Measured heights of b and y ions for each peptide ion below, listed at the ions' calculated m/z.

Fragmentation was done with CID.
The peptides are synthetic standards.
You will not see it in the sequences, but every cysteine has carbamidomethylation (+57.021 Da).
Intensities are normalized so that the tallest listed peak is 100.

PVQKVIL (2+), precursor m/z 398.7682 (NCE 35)
- 132.102	12 [y(1)]
- 197.128	39 [b(2)]
- 227.145	3 [b(4)^2]
- 245.186	19 [y(2)]
- 276.679	2 [b(5)^2]
- 325.187	26 [b(3)]
- 333.221	77 [b(6)^2]
- 344.254	2 [y(3)]
- 350.242	4 [y(6)^2]
- 453.282	13 [b(4)]
- 472.349	11 [y(4)]
- 552.350	21 [b(5)]
- 600.408	100 [y(5)]
- 665.434	40 [b(6)]
- 699.476	14 [y(6)]

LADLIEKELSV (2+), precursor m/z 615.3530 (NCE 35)
- 185.128	2 [b(2)]
- 205.118	30 [y(2)]
- 300.155	21 [b(3)]
- 318.202	4 [y(3)]
- 413.239	29 [b(4)]
- 447.245	4 [y(4)]
- 456.755	4 [b(8)^2]
- 513.297	13 [b(9)^2]
- 523.292	3 [y(9)^2]
- 526.324	44 [b(5)]
- 556.814	100 [b(10)^2]
- 558.811	3 [y(10)^2]
- 575.340	22 [y(5)]
- 655.366	19 [b(6)]
- 704.383	69 [y(6)]
- 783.461	5 [b(7)]
- 817.467	34 [y(7)]
- 912.504	21 [b(8)]
- 930.551	7 [y(8)]
- 1025.588	99 [b(9)]
- 1045.578	12 [y(9)]
- 1112.620	19 [b(10)]

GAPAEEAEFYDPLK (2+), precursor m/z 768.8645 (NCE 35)
- 357.250	7 [y(3)]
- 426.198	2 [b(5)]
- 472.277	12 [y(4)]
- 555.241	3 [b(6)]
- 556.269	1 [y(9)^2]
- 626.278	4 [b(7)]
- 635.340	7 [y(5)]
- 656.309	2 [y(11)^2]
- 704.835	100 [y(12)^2]
- 740.354	3 [y(13)^2]
- 755.321	6 [b(8)]
- 782.408	9 [y(6)]
- 902.389	5 [b(9)]
- 911.451	8 [y(7)]
- 982.488	7 [y(8)]
- 1065.452	14 [b(10)]
- 1111.531	7 [y(9)]
- 1180.479	7 [b(11)]
- 1240.573	3 [y(10)]
- 1311.610	1 [y(11)]
- 1390.616	3 [b(13)]

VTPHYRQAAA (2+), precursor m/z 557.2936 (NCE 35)
- 201.123	1 [b(2)]
- 408.709	4 [y(7)^2]
- 457.236	100 [y(8)^2]
- 477.251	5 [b(8)^2]
- 507.759	3 [y(9)^2]
- 512.770	21 [b(9)^2]
- 516.289	2 [y(5)]
- 679.352	5 [y(6)]
- 816.411	2 [y(7)]
- 913.464	8 [y(8)]

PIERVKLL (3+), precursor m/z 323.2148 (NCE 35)
- 132.102	12 [y(1)]
- 211.144	8 [b(2)]
- 245.186	16 [y(2)]
- 248.648	3 [b(4)^2]
- 314.729	6 [y(5)^2]
- 340.187	2 [b(3)]
- 362.229	34 [b(6)^2]
- 379.250	47 [y(6)^2]
- 418.771	36 [b(7)^2]
- 435.792	100 [y(7)^2]
- 595.356	2 [b(5)]

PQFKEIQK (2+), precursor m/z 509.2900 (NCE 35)
- 147.113	4 [y(1)]
- 226.119	43 [b(2)]
- 259.153	2 [y(4)^2]
- 275.171	5 [y(2)]
- 372.208	2 [b(6)^2]
- 373.187	15 [b(3)]
- 388.255	20 [y(3)]
- 396.734	2 [y(6)^2]
- 436.237	8 [b(7)^2]
- 460.764	16 [y(7)^2]
- 501.282	18 [b(4)]
- 517.298	10 [y(4)]
- 630.325	13 [b(5)]
- 645.393	23 [y(5)]
- 743.409	17 [b(6)]
- 792.461	100 [y(6)]
- 871.467	31 [b(7)]
- 920.520	7 [y(7)]

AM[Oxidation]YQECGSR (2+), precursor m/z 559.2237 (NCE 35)
- 175.119	1 [y(1)]
- 219.080	18 [b(2)]
- 262.151	2 [y(2)]
- 319.172	11 [y(3)]
- 382.143	11 [b(3)]
- 450.187	7 [y(7)^2]
- 479.203	22 [y(4)]
- 510.202	16 [b(4)]
- 523.705	14 [y(8)^2]
- 608.246	33 [y(5)]
- 639.244	9 [b(5)]
- 736.304	27 [y(6)]
- 799.275	6 [b(6)]
- 856.296	2 [b(7)]
- 899.368	100 [y(7)]
- 943.328	3 [b(8)]